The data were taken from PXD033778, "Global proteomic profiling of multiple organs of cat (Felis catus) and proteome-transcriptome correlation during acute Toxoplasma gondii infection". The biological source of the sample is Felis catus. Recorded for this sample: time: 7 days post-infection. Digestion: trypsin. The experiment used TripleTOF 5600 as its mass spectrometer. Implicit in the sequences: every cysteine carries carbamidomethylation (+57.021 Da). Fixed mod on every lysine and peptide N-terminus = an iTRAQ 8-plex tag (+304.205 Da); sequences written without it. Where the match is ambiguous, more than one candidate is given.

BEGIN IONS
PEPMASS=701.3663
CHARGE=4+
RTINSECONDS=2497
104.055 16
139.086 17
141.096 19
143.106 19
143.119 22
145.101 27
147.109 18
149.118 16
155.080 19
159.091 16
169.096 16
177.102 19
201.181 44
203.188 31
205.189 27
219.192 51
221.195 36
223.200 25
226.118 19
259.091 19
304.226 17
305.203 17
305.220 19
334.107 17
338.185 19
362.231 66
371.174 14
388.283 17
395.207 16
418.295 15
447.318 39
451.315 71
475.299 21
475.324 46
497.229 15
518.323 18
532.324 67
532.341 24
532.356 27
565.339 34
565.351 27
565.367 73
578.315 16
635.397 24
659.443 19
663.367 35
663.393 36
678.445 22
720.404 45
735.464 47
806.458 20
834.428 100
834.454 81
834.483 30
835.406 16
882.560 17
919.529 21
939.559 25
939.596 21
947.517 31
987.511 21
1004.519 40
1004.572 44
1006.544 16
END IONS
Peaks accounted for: {"451.315": "y_1+ +K", "565.367": "y_2+ +N", "678.445": "y_3+ +I", "735.464": "y_4+ +G", "939.559": "y_6+ +GF", "362.231": "b_1+ +G", "475.324": "b_2+ +I", "532.341": "b_3+ +G", "663.393": "b_4+ +M", "720.404": "b_5+ +G", "834.454": "b_6+ +N", "947.517": "b_7+ +I", "987.511": "b_8-NH3+", "447.318": "a_2+", "226.118": "int(GPA)", "104.055": "Imm-M"}
Peptide: GIGMGNIGPAGM[Oxidation]GMEGIGFGINK
Certainty: 0.50
Other candidates: GIGMGNIGPAGMGM[Oxidation]EGIGFGINK (confidence 0.50)
The site of the modification is ambiguous.
Measured neutral mass: 2801.436 Da